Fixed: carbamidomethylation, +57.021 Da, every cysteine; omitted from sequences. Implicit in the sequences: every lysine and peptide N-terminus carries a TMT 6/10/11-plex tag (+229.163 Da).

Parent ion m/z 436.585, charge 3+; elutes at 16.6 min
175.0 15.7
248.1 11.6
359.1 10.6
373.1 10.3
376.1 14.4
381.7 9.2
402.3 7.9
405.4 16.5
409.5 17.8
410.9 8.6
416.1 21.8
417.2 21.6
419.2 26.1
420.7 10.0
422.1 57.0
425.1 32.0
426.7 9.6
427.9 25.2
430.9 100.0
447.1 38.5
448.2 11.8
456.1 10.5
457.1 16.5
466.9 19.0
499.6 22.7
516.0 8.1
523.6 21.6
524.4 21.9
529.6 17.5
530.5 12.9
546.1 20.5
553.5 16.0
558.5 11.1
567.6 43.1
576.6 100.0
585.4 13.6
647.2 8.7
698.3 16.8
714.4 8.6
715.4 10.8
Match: RFQTVANSR
Posterior probability: 99%
PTMs: only the fixed ones
Chemical formula: C53[13C]4H95N18[15N]O16
Calculated monoisotopic mass: 1306.7309 Da
Explained intensity: 31%
From protein: MKIAA1400 protein (Pcdh10, Q80TE2)
Residues: 110-118
Measured neutral mass: 1306.733 Da
Order taken from the database: R1-Q3
Peak annotations: {"422.1": "b5-H2O(2+)", "567.6": "b8(2+)", "447.1": "y4", "523.6": "b7(2+)", "546.1": "y5", "466.9": "b6(2+)", "175.0": "y1", "376.1": "y3", "448.2": "y4 M+1", "359.1": "y3-NH3", "381.7": "b4(2+)", "647.2": "y6"}

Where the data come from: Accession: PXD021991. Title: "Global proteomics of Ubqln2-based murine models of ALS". Organisms in this study: Homo sapiens and Mus musculus. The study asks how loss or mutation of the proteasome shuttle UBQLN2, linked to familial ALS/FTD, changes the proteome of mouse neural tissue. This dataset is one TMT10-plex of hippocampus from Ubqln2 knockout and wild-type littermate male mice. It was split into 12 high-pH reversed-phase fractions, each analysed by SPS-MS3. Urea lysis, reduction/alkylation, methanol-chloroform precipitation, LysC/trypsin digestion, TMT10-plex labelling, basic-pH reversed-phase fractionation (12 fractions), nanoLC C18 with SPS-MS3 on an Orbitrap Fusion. Sample details: material: hippocampus; tmt channels: Ubqln2 knockout and wild type littermates mixed; method: TMT10-plex SPS-MS3, Orbitrap Fusion; fraction: 7. Digested with trypsin. Fragmentation method: CID. Fragment masses are of low resolution, good to about 0.5 m/z.